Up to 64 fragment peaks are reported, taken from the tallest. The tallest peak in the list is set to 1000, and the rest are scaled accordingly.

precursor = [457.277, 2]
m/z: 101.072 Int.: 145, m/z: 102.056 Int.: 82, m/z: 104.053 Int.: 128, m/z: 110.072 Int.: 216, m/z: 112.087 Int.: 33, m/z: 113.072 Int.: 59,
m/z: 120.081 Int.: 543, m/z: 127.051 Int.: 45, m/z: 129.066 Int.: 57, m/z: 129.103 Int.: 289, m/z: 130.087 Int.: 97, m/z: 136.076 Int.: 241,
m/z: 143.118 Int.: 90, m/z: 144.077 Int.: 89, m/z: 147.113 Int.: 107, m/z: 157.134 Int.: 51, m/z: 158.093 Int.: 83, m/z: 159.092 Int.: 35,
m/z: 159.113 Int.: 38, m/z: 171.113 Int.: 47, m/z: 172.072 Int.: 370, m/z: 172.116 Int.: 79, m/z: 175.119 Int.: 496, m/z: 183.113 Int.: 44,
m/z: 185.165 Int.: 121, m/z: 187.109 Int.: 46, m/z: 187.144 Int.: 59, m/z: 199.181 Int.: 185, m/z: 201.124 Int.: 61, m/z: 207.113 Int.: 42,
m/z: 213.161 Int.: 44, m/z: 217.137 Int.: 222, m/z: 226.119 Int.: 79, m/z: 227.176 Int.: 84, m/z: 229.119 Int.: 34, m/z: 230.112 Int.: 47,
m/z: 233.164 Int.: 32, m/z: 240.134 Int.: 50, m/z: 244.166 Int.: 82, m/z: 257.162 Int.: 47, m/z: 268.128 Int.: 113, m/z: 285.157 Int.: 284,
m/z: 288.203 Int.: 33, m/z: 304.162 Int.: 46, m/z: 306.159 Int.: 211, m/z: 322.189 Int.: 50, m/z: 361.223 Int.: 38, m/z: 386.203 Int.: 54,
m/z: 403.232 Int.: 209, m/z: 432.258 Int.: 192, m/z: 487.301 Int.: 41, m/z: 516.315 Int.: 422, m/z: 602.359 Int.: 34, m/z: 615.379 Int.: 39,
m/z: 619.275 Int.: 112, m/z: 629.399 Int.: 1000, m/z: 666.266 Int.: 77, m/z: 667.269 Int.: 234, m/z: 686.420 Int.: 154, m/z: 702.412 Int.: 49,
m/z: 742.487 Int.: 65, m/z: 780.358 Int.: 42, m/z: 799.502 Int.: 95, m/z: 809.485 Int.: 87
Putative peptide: NGIILDLR (0.70); alternatively NGILIVER (0.20)
Another sequence also explains some of the peaks.
Observed mass: 912.539 Da
Peak identities (best match):
112.087 imm(R-NH3)
143.118 internal GI-CO
144.077 a2
158.093 y1-NH3
171.113 internal GI
172.072 b2
175.119 y1
199.181 internal II-CO
201.124 internal LD-CO
227.176 internal II
229.119 internal LD
257.162 a3
268.128 b3-NH3
285.157 b3
288.203 y2
386.203 y3-NH3
403.232 y3
516.315 y4
629.399 y5
742.487 y6
799.502 y7

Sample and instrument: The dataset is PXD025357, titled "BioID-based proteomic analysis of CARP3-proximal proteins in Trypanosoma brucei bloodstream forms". Origin (species): Trypanosoma brucei. BioID streptavidin enrichment; short SDS-PAGE single band, reduction, alkylation, in-gel trypsin digest; nanoLC C18 108 min gradient on Q Exactive, positive mode, top-12 data-dependent HCD. Recorded for this sample: material: cells; time: bloodstream form. The enzyme used for digestion was trypsin. Instrument of acquisition: Q Exactive. Fragment peaks have been charge-reduced to 1+ wherever their charge could be determined.